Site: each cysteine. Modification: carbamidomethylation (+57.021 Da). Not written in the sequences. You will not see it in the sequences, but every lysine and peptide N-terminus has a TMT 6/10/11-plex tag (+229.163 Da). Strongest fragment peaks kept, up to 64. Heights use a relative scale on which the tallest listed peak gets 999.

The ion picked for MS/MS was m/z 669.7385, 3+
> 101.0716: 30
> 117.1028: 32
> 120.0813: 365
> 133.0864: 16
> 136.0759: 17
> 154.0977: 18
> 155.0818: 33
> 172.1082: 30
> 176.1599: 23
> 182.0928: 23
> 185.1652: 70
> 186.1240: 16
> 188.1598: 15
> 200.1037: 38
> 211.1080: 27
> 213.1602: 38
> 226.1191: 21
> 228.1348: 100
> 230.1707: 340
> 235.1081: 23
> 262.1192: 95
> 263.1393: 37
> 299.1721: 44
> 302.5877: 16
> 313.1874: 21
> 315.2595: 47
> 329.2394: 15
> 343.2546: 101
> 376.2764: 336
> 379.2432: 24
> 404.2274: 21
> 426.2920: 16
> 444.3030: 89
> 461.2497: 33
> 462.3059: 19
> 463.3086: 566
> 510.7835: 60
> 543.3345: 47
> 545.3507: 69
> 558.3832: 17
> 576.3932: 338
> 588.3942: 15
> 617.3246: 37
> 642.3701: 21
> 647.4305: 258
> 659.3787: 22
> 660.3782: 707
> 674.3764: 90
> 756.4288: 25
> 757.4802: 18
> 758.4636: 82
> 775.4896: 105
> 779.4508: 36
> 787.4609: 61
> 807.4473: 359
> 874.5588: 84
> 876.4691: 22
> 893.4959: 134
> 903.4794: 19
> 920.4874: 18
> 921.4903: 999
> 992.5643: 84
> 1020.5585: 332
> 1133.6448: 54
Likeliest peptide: LTTDFNVIVQALSK
Confidence: 0.99
Close rivals: n/a
PTMs: only the fixed ones; Calculated mass: 2006.1818 Da; Intensity explained: 88%; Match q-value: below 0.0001; Residues the ladder does not order: none
Ions assigned:
101.0716: Imm-Q
120.0813: Imm-F
172.1082: int. QA-CO
185.1652: int. VI-CO
200.1037: int. QA
213.1602: int. VI
228.1348: int. VQ
230.1707: intact tag
262.1192: int. FN
299.1721: int. VQA
313.1874: int. QAL
315.2595: a1
343.2546: b1
376.2764: y1
379.2432: y5-H2O++
426.2920: b2-H2O
444.3030: b2
463.3086: y2
545.3507: b3
558.3832: y3-H2O
576.3932: y3
642.3701: b4-H2O
647.4305: y4
660.3782: b4
757.4802: y5-H2O
758.4636: y5-NH3
775.4896: y5
779.4508: a5
807.4473: b5
874.5588: y6
893.4959: a6
903.4794: b6-H2O
921.4903: b6
992.5643: a7
1020.5585: b7
1133.6448: b8

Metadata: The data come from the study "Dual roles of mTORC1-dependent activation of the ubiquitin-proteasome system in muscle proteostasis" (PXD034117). The sample was prepared from Mus musculus. Sample details: material: skeletal muscle. Enzyme: trypsin. Instrument for these spectra: Q Exactive HF.